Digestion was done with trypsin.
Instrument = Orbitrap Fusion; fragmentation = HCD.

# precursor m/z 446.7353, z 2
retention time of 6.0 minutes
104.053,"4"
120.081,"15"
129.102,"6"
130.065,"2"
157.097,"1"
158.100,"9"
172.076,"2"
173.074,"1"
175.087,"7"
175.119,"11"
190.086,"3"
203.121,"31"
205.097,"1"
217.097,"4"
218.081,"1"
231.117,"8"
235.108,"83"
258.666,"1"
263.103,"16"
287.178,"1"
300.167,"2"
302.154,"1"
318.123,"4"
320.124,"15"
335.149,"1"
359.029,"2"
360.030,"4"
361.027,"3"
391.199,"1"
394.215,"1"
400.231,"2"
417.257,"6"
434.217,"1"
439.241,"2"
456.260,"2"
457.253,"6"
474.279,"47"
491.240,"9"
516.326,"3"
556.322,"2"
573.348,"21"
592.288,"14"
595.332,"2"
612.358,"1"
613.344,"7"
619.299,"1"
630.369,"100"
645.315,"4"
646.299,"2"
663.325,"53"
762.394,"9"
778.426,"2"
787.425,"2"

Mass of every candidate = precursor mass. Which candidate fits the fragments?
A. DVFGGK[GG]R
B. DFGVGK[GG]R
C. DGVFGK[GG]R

Option B.

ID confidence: 99%
Annotation: 175.119 y1 +R; 417.257 y2 +K[GG]; 474.279 y3 +G; 573.348 y4 +V; 287.178 y4++; 630.369 y5 +G; 263.103 b2 +DF; 320.124 b3 +G; 400.231 y2-NH3; 457.253 y3-NH3; 556.322 y4-NH3; 613.344 y5-NH3; 235.108 a2; 129.102 GV-CO internal; 157.097 GV internal; 205.097 FG internal; 300.167 GK[GG] internal; 456.260 GVGK[GG] internal; 120.081 immonium F